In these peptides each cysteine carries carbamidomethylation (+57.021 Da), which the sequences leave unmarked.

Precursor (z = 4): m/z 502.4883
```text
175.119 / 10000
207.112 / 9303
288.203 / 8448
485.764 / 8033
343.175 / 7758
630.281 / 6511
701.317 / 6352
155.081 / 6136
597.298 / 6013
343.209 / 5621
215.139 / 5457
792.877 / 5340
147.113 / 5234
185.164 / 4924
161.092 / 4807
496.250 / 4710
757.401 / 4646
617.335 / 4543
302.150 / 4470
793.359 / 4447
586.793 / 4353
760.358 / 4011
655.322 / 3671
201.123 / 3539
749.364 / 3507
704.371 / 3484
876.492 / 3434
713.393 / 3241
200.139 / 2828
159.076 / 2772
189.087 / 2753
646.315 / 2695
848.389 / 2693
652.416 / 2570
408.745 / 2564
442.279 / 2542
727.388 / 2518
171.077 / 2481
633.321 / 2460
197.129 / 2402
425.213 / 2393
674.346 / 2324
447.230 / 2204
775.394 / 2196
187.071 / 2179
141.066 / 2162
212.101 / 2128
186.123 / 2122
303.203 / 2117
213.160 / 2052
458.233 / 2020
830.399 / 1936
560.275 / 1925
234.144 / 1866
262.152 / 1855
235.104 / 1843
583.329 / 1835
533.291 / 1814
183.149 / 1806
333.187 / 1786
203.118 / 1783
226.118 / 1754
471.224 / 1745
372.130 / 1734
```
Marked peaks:
175.119 → y1 +R
727.388 → y6
485.764 → y8++ +SR
586.793 → y10++ +SD
655.322 → y11++ +H
749.364 → y13++ +ST
792.877 → y14++ +S
189.087 → b2 +TS
646.315 → y11-H2O++
171.077 → b2-H2O
161.092 → a2
ID: TSSFSSTHSDSRPNPPFR
Certainty: 90%
Modified residues: none
Theoretical neutral mass: 2005.9242 Da
Taxon: Mus musculus
Neutral mass: 2005.924 Da
Order not fixed by the main ion series: T1-S2, S3-F4, S6-T7, S9-D10, S11-R12, P13-F17

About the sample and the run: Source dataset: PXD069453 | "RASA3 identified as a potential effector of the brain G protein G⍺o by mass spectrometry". This one is from Mus musculus. Sample conditions: material: whole brain lysate immunoprecipitate; treatment: anti-Gαo IP, GDP; dose: 100 µM nucleotide; extract: gel plug in-gel tryptic digest. Protein digestion was performed with trypsin. Mass spectrometer: Q Exactive Plus. Fragmentation method: HCD.